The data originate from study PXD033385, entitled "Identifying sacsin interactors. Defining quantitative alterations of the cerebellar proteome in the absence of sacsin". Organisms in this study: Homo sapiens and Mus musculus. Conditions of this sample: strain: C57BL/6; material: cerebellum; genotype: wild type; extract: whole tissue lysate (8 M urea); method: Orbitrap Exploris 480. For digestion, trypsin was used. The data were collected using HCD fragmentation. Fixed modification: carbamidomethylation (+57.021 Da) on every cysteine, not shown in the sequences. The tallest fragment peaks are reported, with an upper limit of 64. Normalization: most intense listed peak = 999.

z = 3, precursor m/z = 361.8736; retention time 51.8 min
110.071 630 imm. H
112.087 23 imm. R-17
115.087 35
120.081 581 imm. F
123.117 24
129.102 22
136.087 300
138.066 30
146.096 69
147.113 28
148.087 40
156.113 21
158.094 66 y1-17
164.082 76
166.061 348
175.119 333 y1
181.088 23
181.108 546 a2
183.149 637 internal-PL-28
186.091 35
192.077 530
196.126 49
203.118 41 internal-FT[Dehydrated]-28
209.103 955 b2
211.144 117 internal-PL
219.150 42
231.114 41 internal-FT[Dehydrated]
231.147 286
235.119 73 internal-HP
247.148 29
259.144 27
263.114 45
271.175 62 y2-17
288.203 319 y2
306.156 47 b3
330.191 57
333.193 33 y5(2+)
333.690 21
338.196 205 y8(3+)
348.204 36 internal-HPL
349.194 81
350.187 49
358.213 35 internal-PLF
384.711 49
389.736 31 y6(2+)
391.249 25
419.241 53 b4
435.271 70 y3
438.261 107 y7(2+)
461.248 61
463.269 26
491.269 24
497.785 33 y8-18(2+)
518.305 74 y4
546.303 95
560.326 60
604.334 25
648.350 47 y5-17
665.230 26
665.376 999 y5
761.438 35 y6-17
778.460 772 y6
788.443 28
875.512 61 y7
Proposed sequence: AHPLFT[Dehydrated]FLR
Confidence: 0.90
Next best: none close
Modifications: dehydration on T6 | Molecular formula: C54H78N14O10 | Error: -3.3 ppm | Backbone bonds with an ion: 8 of 8 | Order not shown by the fragments: none